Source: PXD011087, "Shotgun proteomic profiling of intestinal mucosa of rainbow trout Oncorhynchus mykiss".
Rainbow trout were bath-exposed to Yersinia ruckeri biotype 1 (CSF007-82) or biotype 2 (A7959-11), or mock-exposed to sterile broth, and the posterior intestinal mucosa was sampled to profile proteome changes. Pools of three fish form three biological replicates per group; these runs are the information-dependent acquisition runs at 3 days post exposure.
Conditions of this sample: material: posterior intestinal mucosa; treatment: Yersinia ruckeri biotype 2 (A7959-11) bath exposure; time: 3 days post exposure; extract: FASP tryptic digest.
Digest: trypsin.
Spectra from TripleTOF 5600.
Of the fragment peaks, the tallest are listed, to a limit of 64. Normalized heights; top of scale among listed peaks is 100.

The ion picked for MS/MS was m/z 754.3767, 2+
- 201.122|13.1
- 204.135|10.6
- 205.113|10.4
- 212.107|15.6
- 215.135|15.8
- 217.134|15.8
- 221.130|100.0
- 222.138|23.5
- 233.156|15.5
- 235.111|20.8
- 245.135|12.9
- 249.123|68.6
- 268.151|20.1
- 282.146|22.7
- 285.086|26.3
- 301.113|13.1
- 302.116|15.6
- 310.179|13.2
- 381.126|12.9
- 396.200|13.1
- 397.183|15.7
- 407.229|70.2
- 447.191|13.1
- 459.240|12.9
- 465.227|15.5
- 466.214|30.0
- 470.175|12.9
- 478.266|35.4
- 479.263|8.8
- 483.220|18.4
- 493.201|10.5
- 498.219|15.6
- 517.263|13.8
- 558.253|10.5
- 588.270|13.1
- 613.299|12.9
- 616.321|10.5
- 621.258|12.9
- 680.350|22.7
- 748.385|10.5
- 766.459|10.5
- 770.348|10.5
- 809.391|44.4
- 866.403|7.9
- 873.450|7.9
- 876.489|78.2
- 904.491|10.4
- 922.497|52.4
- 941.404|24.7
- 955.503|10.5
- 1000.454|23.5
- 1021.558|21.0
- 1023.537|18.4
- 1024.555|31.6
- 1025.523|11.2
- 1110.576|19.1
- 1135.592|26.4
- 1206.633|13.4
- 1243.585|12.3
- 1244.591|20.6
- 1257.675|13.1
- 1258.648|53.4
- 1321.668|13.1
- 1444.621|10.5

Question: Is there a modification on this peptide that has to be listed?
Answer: The answer is no.

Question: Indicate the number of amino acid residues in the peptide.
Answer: The peptide is 13 residues long.

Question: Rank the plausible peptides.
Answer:
  WDANVIETFDIGK	near certain, 99%

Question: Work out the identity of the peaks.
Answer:
204.135 → y2
302.116 → b2
396.200 → y7-H2O^2+
470.175 → b4-NH3
680.350 → y6
809.391 → y7
904.491 → y8-H2O
922.497 → y8
1021.558 → y9
1135.592 → y10
1206.633 → y11
1321.668 → y12

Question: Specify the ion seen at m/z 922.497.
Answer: Ion y8 is the peak at m/z 922.497: the last 8 residues (IETFDIGK), charge 1+.

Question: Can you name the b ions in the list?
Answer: b2.